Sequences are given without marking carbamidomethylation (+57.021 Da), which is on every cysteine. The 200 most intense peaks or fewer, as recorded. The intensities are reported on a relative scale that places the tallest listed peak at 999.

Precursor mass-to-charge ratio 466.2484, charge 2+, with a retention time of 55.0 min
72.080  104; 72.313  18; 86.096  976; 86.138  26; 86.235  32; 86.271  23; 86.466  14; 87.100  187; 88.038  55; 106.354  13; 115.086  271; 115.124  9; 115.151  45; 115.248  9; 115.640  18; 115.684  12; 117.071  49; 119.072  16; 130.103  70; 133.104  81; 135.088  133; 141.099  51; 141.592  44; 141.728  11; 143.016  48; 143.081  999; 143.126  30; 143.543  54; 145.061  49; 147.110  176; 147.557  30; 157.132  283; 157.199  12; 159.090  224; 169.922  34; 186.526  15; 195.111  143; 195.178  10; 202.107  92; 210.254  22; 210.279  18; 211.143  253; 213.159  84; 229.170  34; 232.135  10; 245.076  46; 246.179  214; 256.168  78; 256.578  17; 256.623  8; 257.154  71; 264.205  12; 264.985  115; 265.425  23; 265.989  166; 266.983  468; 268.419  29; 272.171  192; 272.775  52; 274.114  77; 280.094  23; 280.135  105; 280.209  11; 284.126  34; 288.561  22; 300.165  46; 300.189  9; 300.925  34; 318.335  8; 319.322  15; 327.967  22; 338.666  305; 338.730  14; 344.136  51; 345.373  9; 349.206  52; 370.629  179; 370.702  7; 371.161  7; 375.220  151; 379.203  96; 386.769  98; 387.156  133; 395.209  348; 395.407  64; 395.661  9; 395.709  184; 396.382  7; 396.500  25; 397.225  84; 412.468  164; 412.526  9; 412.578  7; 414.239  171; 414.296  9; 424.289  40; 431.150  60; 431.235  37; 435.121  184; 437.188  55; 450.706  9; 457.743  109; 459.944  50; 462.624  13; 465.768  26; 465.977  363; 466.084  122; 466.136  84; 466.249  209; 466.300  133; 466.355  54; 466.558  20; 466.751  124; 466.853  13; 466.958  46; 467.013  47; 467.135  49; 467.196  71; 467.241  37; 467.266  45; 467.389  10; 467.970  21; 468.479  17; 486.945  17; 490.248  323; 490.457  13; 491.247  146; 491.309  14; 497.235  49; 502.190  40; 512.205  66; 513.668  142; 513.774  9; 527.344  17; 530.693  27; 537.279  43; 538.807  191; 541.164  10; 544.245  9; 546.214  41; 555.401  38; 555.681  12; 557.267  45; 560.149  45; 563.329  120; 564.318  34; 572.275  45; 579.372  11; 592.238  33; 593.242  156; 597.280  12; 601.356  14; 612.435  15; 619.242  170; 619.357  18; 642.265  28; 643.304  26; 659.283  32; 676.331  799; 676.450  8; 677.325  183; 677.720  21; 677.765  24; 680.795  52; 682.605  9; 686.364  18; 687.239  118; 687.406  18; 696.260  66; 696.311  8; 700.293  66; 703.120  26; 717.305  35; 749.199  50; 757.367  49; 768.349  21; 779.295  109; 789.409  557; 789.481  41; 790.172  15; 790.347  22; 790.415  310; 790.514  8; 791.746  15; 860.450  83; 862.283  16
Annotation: 147.110 is y1 | 246.179 is y2 | 375.220 is y3 | 490.248 is y4 | 676.331 is y5 | 338.666 is y5^2 | 789.409 is y6 | 395.209 is y6^2 | 860.450 is y7 | 143.081 is b2 | 256.168 is b3 | 557.267 is b5 | 115.086 is a2 | 245.076 is internal DE | 431.150 is internal WDE | 72.080 is imm V | 86.096 is imm L/I | 88.038 is imm D | 159.090 is imm W | 395.709 is y6^2 isotope | 491.247 is y4 isotope
Peptide call: AALWDEVK
Probability correct: 99%
Next best: n/a
PTMs: none
Formula: C43H66N10O13
Calculated mass: 930.4811 Da
Bond coverage: 7 of 7
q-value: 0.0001
Measured neutral mass: 930.482 Da

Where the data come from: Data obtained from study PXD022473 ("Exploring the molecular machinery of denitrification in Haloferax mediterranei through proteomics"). Sampled organism(s): Haloferax mediterranei ATCC 33500. Sample details: strain: R-4 (ATCC 33500); material: membrane fraction (detergent micelles); genotype: wild type; treatment: anaerobic with 50 mM nitrate (denitrifying); time: 6 days anaerobic incubation; medium: 20% salt water with 0.5% yeast extract; extract: Triton X-100 solubilised membrane proteins; method: reversed-phase peptide LC, positive ESI QTOF, Auto MS/MS. Digestion: trypsin. Note that fragmentation was by CID.